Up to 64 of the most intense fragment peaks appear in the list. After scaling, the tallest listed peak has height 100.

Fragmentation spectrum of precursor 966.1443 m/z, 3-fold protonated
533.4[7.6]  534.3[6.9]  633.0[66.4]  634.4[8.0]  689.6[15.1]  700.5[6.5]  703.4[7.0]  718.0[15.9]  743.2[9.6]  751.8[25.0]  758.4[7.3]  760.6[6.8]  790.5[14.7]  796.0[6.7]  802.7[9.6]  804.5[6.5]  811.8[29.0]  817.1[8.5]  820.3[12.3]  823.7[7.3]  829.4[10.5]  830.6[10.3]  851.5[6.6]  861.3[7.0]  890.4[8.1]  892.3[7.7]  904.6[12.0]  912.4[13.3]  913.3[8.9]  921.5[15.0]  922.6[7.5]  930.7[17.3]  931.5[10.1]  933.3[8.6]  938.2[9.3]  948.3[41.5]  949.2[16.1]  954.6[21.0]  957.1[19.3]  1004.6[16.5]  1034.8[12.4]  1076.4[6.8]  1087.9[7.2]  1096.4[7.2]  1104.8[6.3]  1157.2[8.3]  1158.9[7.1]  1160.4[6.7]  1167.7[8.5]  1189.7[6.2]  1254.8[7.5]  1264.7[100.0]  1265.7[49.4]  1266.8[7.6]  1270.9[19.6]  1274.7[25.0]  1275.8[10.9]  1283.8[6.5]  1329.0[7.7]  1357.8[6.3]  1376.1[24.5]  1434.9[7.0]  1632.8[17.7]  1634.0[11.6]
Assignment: AWVNQTETSTGVTSGLPYDVTTEQALK 0.99
Modifications: none; Theoretical neutral mass: 2895.4138 Da; Explained intensity: 59%; Residues whose order the peaks leave open: A1-V3, N4-T6, S9-T10, G11-V12, T13-S14, D19-V20, T22-Q24, A25-L26
Marked peaks:
| m/z | ion |
|---|---|
| 1264.7 | y11 |
| 633.0 | y11²⁺ |
| 1265.7 | y11 isotope |
| 811.8 | y15²⁺ |
| 1274.7 | b12 |
| 1376.1 | b26²⁺ |
| 1270.9 | y24²⁺ |
| 1632.8 | b16 |
| 930.7 | b8 |
| 1004.6 | y9 |
| 718.0 | y13²⁺ |
| 689.6 | y12²⁺ or y6 |
| 790.5 | y7 |
| 1034.8 | y20²⁺ |
| 1634.0 | b16 isotope |
| 1275.8 | b12 isotope |
| 829.4 | b7 |
| 931.5 | b8 isotope |
| 938.2 | b18-H2O²⁺ |
| 817.1 | b16²⁺ |
| 1167.7 | y10 |
| 890.4 | y17²⁺ |
| 1434.9 | y13 |
| 760.6 | b15²⁺ |
| 1283.8 | b24²⁺ |
| 700.5 | b6 |
| 1104.8 | b21²⁺ |
| 1357.8 | b13-H2O |

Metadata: Taxon: Magallana gigas. The sample: material: gill mitochondria; extract: phosphoprotein-enriched mitochondrial proteins. Proteolysis was carried out with trypsin. Low-resolution MS/MS; allow 0.5 m/z on fragment masses.